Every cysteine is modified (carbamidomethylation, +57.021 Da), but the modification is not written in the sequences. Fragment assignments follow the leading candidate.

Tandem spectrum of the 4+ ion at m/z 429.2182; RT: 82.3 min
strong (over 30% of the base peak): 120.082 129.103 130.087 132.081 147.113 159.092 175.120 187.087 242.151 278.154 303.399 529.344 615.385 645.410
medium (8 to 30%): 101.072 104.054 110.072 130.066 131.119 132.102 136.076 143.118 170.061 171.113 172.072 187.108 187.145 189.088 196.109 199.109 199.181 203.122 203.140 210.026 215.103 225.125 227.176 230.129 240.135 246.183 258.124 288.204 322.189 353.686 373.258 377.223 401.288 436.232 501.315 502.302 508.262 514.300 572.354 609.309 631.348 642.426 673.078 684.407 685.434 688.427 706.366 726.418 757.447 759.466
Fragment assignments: 147.113 y1+; 278.154 y2+; 377.223 y3+; 508.262 y4+; 609.309 y5+; 706.366 y6+; 353.686 y6++; 258.124 b2+; 129.103 y1-H2O+; 130.087 y1-NH3+; 230.129 a2+; 101.072 imm. Q; 104.054 imm. M; 110.072 imm. H; 159.092 imm. W
Proposed peptides:
- AWQLHEKDPTMVMK (0.99)
Modifications: none
Elemental formula: C76H120N20O21S2
Precursor error: +3.4 ppm
Organism: Drosophila melanogaster
Termini: one end was not made by the enzyme

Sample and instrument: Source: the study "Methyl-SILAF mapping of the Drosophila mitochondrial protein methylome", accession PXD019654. This sample is of Drosophila melanogaster origin. Proteolytic enzyme: trypsin. Fragmentation technique: HCD.